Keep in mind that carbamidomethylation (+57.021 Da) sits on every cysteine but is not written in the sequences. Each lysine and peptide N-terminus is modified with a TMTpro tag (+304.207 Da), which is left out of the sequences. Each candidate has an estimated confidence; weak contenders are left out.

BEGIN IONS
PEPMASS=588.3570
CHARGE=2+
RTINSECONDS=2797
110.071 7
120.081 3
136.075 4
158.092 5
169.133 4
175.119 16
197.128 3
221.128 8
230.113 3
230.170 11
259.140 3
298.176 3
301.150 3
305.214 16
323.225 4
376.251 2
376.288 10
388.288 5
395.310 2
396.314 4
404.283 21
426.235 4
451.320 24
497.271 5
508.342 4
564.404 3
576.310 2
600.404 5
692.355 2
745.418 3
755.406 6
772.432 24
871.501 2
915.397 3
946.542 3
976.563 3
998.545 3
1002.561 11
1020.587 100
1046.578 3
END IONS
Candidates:
1. VPVTQATR (90%)
Modified residues: only the fixed ones
Bond coverage: 3 of 7
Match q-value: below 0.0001
Protein: Protein transport protein Sec23A (Sec23a, Q01405)
Residues: 209-216
Species: Mus musculus
Precursor neutral mass: 1174.699 Da
Order taken from the database: P2-V3, T4-T7
Fragment ions: 772.432 (y7); 404.283 (b1); 175.119 (y1); 305.214 (whole tag); 376.288 (a1); 755.406 (y7-NH3); 158.092 (y1-NH3); 600.404 (b3); 497.271 (PVTQA internal); 426.235 (PVTQ internal); 298.176 (PVT internal); 259.140 (y2-NH3); 301.150 (TQA internal); 576.310 (y5)

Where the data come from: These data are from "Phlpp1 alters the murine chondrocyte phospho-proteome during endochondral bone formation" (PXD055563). Sample source (organism): Mus musculus. The sample: material: chondrocytes; extract: total protein (unenriched); fraction: 06. The enzyme used for digestion was trypsin. The measurements were made on Orbitrap Fusion Lumos.